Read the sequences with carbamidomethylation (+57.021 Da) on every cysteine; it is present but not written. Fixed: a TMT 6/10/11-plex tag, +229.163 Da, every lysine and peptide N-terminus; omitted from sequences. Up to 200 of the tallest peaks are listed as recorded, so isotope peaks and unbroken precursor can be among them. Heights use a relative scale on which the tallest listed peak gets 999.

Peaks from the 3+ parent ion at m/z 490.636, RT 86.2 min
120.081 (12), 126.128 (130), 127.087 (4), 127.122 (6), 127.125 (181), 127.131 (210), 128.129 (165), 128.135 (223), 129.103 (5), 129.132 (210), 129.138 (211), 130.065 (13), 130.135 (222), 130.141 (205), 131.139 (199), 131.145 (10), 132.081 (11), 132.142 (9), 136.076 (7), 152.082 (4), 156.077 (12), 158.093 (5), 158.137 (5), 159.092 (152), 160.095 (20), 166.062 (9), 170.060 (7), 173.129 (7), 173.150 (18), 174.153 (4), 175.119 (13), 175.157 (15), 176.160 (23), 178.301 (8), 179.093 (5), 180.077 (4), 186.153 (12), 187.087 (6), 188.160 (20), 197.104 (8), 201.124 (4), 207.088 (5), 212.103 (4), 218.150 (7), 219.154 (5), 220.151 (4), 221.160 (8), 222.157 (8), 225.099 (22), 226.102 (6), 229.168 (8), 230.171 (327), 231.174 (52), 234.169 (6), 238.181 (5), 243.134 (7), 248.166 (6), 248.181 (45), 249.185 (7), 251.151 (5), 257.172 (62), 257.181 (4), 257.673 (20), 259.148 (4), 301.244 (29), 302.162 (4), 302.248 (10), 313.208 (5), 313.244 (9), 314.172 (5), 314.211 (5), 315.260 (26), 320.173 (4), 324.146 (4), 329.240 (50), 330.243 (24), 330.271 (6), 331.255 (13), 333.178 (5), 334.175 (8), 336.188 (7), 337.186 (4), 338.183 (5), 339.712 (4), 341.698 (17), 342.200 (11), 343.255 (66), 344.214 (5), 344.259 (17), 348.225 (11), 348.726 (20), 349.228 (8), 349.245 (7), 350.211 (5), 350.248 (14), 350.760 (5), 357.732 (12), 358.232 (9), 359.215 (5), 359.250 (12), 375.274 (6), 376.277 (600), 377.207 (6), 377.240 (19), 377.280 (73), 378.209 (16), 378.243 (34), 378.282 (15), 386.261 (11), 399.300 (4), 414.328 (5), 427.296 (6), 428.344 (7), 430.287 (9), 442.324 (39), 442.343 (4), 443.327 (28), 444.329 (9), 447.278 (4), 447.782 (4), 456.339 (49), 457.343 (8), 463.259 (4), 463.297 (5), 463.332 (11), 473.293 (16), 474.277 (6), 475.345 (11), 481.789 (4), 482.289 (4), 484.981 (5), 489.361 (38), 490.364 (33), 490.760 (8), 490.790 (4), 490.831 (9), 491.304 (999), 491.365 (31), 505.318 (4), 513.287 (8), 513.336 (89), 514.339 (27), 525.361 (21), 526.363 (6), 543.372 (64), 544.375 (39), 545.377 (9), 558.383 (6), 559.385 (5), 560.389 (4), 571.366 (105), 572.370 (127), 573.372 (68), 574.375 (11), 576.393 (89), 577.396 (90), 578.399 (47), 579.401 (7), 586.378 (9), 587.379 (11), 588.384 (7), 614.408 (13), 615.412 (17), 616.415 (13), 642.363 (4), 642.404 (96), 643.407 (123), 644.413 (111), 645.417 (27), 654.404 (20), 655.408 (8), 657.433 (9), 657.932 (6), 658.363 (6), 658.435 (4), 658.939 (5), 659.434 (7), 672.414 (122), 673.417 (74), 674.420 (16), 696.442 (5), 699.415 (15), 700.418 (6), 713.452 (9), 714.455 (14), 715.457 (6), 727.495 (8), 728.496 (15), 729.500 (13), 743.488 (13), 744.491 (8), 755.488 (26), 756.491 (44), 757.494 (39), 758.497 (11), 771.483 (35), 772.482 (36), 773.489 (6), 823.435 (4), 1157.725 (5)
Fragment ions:
y1 +K	376.277
y2 +H	513.336
y2^2+	257.172
y3 +W	699.415
y3^2+	350.211
b1 +L	343.255
b2 +I	456.339
b3 +S	543.372
b4 +E	672.414
b5 +V	771.483
y1-NH3	359.250
y3-NH3^2+	341.698
b3-H2O	525.361
b4-H2O	654.404
a1	315.260
a2	428.344
a5	743.488
int(IS-CO)	173.129
int(IS)	201.124
int(WH)	324.146
immonium W	159.092
intact tag	230.171
reporter ion	126.128
reporter ion	127.122
reporter ion	127.125
reporter ion	127.131
reporter ion	128.129
reporter ion	128.135
reporter ion	129.132
reporter ion	129.138
reporter ion	130.135
reporter ion	130.141
reporter ion	131.139
reporter ion	131.145
reporter ion M+1	132.142
immonium W M+1	160.095
intact tag M+1	231.174
y2^2+ M+1	257.673
y3-NH3^2+ M+1	342.200
b1 M+1	344.259
y1 M+1	377.280
y1 M+2	378.282
b2 M+1	457.343
y2 M+1	514.339
b3-H2O M+1	526.363
b3 M+1	544.375
b3 M+2	545.377
b4-H2O M+1	655.408
b4 M+1	673.417
b4 M+2	674.420
y3 M+1	700.418
a5 M+1	744.491
Interpretation: LISEVWHK
Certainty: 0.99
Modifications: only the fixed ones; Molecular formula: C64[13C]8H114N14[15N]2O16; Protein: Ubiquitin carboxyl-terminal hydrolase 20 (Usp20, Q8C6M1); Neutral mass: 1468.886 Da
Another precursor seems to contribute: VLEALHSIK [z=3] - b2 442.324, y2 489.361, b3 571.366, y3 576.393, b4 642.404, y4 713.452, b5 755.488

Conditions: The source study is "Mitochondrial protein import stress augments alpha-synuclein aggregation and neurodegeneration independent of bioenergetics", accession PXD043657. Origin (species): Mus musculus. Conditions of this sample: material: spinal cord, Triton X-100 insoluble fraction; extract: 0.5% Triton X-100 insoluble fraction. The proteins had been digested by trypsin. Instrument | Orbitrap Fusion Lumos.